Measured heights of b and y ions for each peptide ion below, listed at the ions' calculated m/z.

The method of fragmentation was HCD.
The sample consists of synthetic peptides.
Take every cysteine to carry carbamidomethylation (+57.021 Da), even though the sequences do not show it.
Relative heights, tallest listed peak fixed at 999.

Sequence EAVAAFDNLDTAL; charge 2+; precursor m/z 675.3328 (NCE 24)
1. 132.102 Th, 919 y(1)
2. 201.087 Th, 450 b(2)
3. 203.139 Th, 999 y(2)
4. 300.155 Th, 619 b(3)
5. 304.187 Th, 190 y(3)
6. 371.193 Th, 290 b(4)
7. 419.214 Th, 160 y(4)
8. 442.230 Th, 579 b(5)
9. 532.298 Th, 120 y(5)
10. 589.298 Th, 430 b(6)
11. 761.368 Th, 120 y(7)
12. 818.368 Th, 120 b(8)
13. 908.436 Th, 100 y(8)
14. 931.452 Th, 370 b(9)
15. 1046.479 Th, 490 b(10)
16. 1147.527 Th, 480 b(11)
17. 1218.564 Th, 180 b(12)

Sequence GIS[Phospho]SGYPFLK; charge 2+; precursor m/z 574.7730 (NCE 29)
1. 147.113 Th, 380 y(1)
2. 171.113 Th, 300 b(2)
3. 260.197 Th, 220 y(2)
4. 338.111 Th, 140 b(3)
5. 407.265 Th, 80 y(3)
6. 504.318 Th, 999 y(4)
7. 667.381 Th, 320 y(5)
8. 724.403 Th, 719 y(6)
9. 811.435 Th, 490 y(7)
10. 978.433 Th, 500 y(8)

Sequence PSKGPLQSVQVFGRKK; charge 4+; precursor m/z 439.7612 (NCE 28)
1. 147.113 Th, 200 y(1)
2. 157.097 Th, 80 b(3)²⁺
3. 185.092 Th, 60 b(2)
4. 216.158 Th, 10 y(3)²⁺
5. 234.134 Th, 110 b(5)²⁺
6. 244.669 Th, 20 y(4)²⁺
7. 275.208 Th, 40 y(2)
8. 290.676 Th, 270 b(6)²⁺
9. 313.187 Th, 90 b(3)
10. 318.203 Th, 230 y(5)²⁺
11. 350.214 Th, 20 y(9)³⁺
12. 354.706 Th, 120 b(7)²⁺
13. 367.737 Th, 110 y(6)²⁺
14. 370.208 Th, 80 b(4)
15. 392.900 Th, 20 y(10)³⁺
16. 398.222 Th, 180 b(8)²⁺
17. 431.309 Th, 10 y(3)
18. 431.767 Th, 320 y(7)²⁺
19. 447.756 Th, 300 b(9)²⁺
20. 462.945 Th, 40 y(12)³⁺
21. 467.261 Th, 30 b(5)
22. 481.301 Th, 160 y(8)²⁺
23. 481.953 Th, 30 y(13)³⁺
24. 488.330 Th, 599 y(4)
25. 511.785 Th, 280 b(10)²⁺
26. 524.817 Th, 999 y(9)²⁺
27. 537.311 Th, 50 b(15)³⁺
28. 553.662 Th, 659 y(15)³⁺
29. 561.319 Th, 60 b(11)²⁺
30. 580.345 Th, 529 b(6)
31. 588.846 Th, 480 y(10)²⁺
32. 635.399 Th, 809 y(5)
33. 645.388 Th, 100 y(11)²⁺
34. 693.914 Th, 80 y(12)²⁺
35. 708.404 Th, 60 b(7)
36. 722.425 Th, 390 y(13)²⁺
37. 734.467 Th, 320 y(6)
38. 795.436 Th, 40 b(8)
39. 862.526 Th, 110 y(7)
40. 894.504 Th, 40 b(9)
41. 961.594 Th, 20 y(8)
42. 1022.563 Th, 10 b(10)
43. 1048.626 Th, 30 y(9)

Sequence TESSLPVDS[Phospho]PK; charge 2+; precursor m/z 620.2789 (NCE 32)
1. 147.113 Th, 60 y(1)
2. 231.098 Th, 649 b(2)
3. 244.166 Th, 120 y(2)
4. 318.130 Th, 100 b(3)
5. 361.660 Th, 70 y(6)²⁺
6. 405.162 Th, 40 b(4)
7. 411.164 Th, 100 y(3)
8. 526.191 Th, 30 y(4)
9. 722.312 Th, 999 y(6)
10. 835.396 Th, 130 y(7)
11. 922.428 Th, 140 y(8)
12. 1009.460 Th, 599 y(9)

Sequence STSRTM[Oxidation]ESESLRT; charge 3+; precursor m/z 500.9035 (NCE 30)
1. 120.066 Th, 50 y(1)
2. 189.087 Th, 170 b(2)
3. 276.167 Th, 40 y(2)
4. 340.655 Th, 10 b(6)²⁺
5. 389.251 Th, 50 y(3)
6. 405.177 Th, 50 b(7)²⁺
7. 411.204 Th, 20 y(7)²⁺
8. 432.220 Th, 20 b(4)
9. 448.693 Th, 30 b(8)²⁺
10. 476.283 Th, 330 y(4)
11. 533.268 Th, 30 b(5)
12. 605.325 Th, 260 y(5)
13. 613.296 Th, 40 y(10)²⁺
14. 656.812 Th, 999 y(11)²⁺
15. 680.303 Th, 80 b(6)
16. 692.357 Th, 190 y(6)
17. 707.336 Th, 170 y(12)²⁺
18. 809.346 Th, 50 b(7)
19. 821.400 Th, 60 y(7)
20. 896.378 Th, 20 b(8)